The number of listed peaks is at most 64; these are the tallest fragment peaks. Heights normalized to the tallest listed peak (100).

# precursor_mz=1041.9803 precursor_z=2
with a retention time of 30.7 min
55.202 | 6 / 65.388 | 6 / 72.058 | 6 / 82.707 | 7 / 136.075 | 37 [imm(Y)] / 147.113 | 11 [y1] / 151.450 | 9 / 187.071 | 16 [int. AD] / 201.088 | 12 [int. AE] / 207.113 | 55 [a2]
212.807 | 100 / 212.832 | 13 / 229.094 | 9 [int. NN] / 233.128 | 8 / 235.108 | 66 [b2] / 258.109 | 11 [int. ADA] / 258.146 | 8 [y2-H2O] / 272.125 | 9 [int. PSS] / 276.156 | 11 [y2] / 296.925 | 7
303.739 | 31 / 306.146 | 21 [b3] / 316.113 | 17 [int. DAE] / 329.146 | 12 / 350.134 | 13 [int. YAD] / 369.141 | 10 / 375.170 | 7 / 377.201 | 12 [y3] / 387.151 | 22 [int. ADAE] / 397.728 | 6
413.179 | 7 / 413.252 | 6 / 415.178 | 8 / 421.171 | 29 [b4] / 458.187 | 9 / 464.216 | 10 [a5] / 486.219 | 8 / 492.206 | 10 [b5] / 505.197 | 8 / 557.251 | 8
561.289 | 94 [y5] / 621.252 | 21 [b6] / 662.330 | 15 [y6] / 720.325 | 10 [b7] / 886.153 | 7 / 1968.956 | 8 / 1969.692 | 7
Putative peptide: AYADAEVNNTTPSSTPSTEK
P(correct): 99%
PTMs: none
Calculated mass: 2081.9389 Da
Precursor mass error: +3.4 ppm
Explained intensity: 63%
Bond coverage: 11 of 19
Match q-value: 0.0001
Source protein: Gram-positive cocci surface proteins LPxTG domain-containing protein (R53137_KAKDMLNK_01483, A0ABM9N162)
Position in protein: 1505-1524
Neutral mass: 2081.946 Da
Order not fixed by the main ion series: A1-Y2, N8-S14, P16-S17

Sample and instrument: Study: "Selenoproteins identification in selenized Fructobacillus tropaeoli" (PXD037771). The material is from Fructobacillus tropaeoli. Experimental condition: strain: CRL 2034; material: cell-free extract; medium: MRSf; time: 24 h growth; extract: size-exclusion chromatography selenium peak fraction, trypsin digest. Protease: trypsin. Acquired on Q Exactive HF with HCD.